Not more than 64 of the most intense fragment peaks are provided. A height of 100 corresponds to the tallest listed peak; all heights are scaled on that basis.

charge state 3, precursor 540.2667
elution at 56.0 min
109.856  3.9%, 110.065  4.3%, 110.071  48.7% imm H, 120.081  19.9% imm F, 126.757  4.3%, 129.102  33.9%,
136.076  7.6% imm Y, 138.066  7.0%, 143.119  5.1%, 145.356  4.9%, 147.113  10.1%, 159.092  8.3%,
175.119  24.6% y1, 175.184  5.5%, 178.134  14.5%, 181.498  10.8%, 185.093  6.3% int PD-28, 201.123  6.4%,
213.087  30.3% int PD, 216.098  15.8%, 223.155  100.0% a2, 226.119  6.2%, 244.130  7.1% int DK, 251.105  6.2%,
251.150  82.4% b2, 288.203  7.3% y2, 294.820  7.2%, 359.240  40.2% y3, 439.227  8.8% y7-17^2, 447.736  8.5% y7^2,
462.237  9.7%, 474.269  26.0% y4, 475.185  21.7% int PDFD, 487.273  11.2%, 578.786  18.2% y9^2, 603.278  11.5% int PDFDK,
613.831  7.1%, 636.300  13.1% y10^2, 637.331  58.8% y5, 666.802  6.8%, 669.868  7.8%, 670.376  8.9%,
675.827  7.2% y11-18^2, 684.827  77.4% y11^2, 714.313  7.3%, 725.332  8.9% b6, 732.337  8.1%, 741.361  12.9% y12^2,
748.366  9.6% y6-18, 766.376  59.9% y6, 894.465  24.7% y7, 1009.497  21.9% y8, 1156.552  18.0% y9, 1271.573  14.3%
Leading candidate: HLPDFDKEYDAIR - firm, 99%
Mods: none; Calculated monoisotopic mass: 1617.7787 Da; Backbone bonds with an ion: 12 of 12; Organism: Toxoplasma gondii; Observed mass: 1617.778 Da; Order not shown by the fragments: none

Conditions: The sample was taken from Toxoplasma gondii ME49. Conditions of this sample: strain: ME49; extract: in-gel tryptic digest. Proteins were digested with trypsin. Spectra from Orbitrap Eclipse.